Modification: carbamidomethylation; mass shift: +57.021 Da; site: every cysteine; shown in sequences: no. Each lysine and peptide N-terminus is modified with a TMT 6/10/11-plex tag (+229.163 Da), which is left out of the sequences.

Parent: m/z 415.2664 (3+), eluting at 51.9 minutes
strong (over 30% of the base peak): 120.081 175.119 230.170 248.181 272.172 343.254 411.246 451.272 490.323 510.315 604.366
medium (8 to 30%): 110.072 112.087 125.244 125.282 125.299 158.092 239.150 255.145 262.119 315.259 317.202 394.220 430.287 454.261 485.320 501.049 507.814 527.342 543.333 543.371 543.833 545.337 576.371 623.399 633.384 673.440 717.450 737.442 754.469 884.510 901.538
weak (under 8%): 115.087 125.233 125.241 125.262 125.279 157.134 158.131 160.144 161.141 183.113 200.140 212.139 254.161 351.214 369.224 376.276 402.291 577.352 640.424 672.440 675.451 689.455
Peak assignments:
175.119,y1
272.172,y2
527.342,y4
640.424,y5
754.469,y6
901.538,y7
451.272,y7^2+
343.254,b1
490.323,b2
604.366,b3
717.450,b4
158.092,y1-NH3
254.161,y2-H2O
255.145,y2-NH3
411.246,y3-NH3
510.315,y4-NH3
623.399,y5-NH3
737.442,y6-NH3
369.224,y6-NH3^2+
884.510,y7-NH3
315.259,a1
576.371,a3
689.455,a4
262.119,internal FN
112.087,immonium R-NH3
120.081,immonium F
230.170,cleaved tag
Peptide call: LFNIVRPR, probability 99%
PTMs: only the fixed ones | Molecular formula: C55[13C]4H99N16[15N]O12 | Calculated mass: 1242.7764 Da | Matched intensity: 67% | Backbone bonds with an ion: 6 of 7 | Measured neutral mass: 1242.777 Da

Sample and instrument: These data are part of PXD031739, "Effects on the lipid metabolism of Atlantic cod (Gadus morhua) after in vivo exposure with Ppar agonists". Sample: Gadus morhua. Sample conditions: material: liver. Digestion: trypsin. Instrument: Q Exactive, HCD.